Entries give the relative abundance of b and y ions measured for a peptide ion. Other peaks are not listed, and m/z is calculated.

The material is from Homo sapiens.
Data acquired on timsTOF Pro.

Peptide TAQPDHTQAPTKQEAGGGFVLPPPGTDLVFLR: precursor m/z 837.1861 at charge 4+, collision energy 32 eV
[509.290] 42.8 y(9)^2
[557.816] 55.7 y(10)^2
[574.770] 46.9 b(11)^2
[606.343] 100.0 y(11)^2
[647.424] 24.7 y(5)
[767.368] 34.5 b(14)^2
[831.398] 43.3 b(16)^2
[950.433] 45.4 b(9)
[961.953] 4.6 b(19)^2
[1011.487] 63.9 b(20)^2
[1017.573] 15.5 y(9)
[1047.485] 25.8 b(10)
[1068.029] 26.3 b(21)^2
[1114.625] 29.4 y(10)
[1211.678] 28.3 y(11)

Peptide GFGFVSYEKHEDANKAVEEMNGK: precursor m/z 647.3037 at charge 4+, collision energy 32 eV
[318.177] 51.3 y(3)
[508.248] 63.2 b(9)^2
[578.260] 21.4 y(5)
[707.303] 82.0 y(6)
[734.331] 69.2 b(13)^2
[786.360] 93.2 y(14)^2
[806.371] 51.3 y(7)
[850.407] 100.0 y(15)^2
[877.408] 59.8 y(8)
[1005.503] 44.4 y(9)
[1089.510] 68.4 y(19)^2
[1305.610] 56.4 y(12)

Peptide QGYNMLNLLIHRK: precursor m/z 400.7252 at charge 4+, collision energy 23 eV
[440.273] 7.5 y(3)
[463.194] 100.0 b(4)
[503.830] 43.5 y(8)^2
[553.357] 56.4 y(4)
[594.234] 8.8 b(5)
[666.441] 44.2 y(5)
[893.568] 46.9 y(7)

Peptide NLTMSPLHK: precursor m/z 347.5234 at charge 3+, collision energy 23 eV
[228.134] 53.5 b(2)
[284.172] 100.0 y(2)
[329.182] 40.4 b(3)
[397.256] 63.1 y(3)
[494.309] 59.7 y(4)
[581.341] 86.0 y(5)
[712.381] 42.1 y(6)
[813.429] 73.7 y(7)

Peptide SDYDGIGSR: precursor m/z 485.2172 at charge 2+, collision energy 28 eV
[319.172] 60.3 y(3)
[432.257] 38.4 y(4)
[489.278] 100.0 y(5)
[604.305] 49.3 y(6)
[767.368] 28.1 y(7)

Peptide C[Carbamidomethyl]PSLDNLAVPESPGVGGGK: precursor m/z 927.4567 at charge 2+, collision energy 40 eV
[345.123] 100.0 b(3)
[571.320] 72.6 y(7)
[687.277] 98.8 b(6)
[800.361] 79.8 b(7)
[871.398] 25.0 b(8)
[884.447] 52.4 y(10)
[970.466] 41.7 b(9)
[983.516] 92.9 y(11)
[1167.637] 70.2 y(13)